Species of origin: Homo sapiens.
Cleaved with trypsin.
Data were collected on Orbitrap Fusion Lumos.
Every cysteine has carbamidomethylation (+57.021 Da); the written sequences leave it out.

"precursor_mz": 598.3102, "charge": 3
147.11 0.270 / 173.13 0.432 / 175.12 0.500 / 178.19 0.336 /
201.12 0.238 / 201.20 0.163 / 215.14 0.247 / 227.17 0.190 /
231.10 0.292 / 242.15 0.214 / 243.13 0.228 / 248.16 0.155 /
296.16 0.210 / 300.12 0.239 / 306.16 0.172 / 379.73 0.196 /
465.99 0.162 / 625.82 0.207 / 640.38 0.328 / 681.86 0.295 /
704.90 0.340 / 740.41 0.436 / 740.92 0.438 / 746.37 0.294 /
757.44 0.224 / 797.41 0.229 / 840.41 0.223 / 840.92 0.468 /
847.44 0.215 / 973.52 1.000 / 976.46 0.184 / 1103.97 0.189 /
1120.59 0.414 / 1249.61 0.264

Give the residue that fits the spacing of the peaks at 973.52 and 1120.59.
Here the gap is 147.07, a match for phenylalanine (F) with its residue mass of 147.07.

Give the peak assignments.
- 147.11: y1
- 173.13: a2
- 201.12: b2
- 248.16: y2
- 681.86: y11++
- 746.37: y12++
- 840.41: y14++
- 973.52: y8
- 1120.59: y9
- 1249.61: y10

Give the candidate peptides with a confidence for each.
#1 ISTEIEFPEKLEETK: 99%